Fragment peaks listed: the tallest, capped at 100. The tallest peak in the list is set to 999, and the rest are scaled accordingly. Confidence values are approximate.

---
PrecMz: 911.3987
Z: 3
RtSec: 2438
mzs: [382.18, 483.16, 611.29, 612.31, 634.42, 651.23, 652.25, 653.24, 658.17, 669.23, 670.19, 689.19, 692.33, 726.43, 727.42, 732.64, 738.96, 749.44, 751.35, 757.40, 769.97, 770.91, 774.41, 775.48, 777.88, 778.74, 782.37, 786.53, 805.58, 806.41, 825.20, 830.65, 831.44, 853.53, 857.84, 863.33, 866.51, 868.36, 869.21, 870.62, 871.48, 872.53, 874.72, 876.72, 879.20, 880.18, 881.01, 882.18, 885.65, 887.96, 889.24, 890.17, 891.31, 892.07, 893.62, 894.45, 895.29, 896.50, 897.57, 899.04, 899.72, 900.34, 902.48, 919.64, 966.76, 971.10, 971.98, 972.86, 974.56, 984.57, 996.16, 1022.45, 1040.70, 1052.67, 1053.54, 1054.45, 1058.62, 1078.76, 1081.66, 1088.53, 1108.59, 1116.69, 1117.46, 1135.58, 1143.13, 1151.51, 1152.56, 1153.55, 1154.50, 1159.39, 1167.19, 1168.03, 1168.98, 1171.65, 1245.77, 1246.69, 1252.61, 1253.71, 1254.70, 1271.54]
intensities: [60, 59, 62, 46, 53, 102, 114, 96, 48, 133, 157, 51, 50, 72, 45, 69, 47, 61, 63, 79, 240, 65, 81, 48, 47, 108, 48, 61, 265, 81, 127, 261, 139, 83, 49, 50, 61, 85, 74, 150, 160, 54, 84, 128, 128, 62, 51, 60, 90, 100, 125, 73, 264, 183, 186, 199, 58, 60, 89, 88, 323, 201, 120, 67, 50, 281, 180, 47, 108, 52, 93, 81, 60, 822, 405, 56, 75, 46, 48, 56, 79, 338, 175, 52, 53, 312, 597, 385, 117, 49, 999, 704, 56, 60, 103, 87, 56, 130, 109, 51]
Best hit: EIR(+0.98)TQYEAMASSNMHEAEEWYR (fairly confident, 95%)
Modified residues: citrullination on R3 | Molecular formula: C116H170N32O41S2 | Mass error: +3.7 ppm | Backbone bonds with an ion: 9 of 21 | Protein's organism: Homo sapiens | Residues whose order the peaks leave open: E1-I2, E7-M9, S12-A17, E18-R22
Labelled peaks: 782.37 is y5 | 726.43 is y11 2+ | 769.97 is y12 2+ | 805.58 is y13 2+ | 971.10 is y16 2+ | 1052.67 is y17 2+ | 1116.69 is y18 2+ | 1167.19 is y19 2+ | 1245.77 is y20 2+ | 651.23 is b17 3+ | 382.18 is b3-H2O | 611.29 is b5-H2O | 774.41 is b6-H2O | 974.56 is b8-H2O | 853.53 is y6 or b21 3+ | 775.48 is b6-H2O isotope

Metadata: The material is from Homo sapiens. The enzyme used for digestion was trypsin. How were the spectra acquired? On Orbitrap Fusion, using CID. Fragment m/z values are accurate only to about 0.5.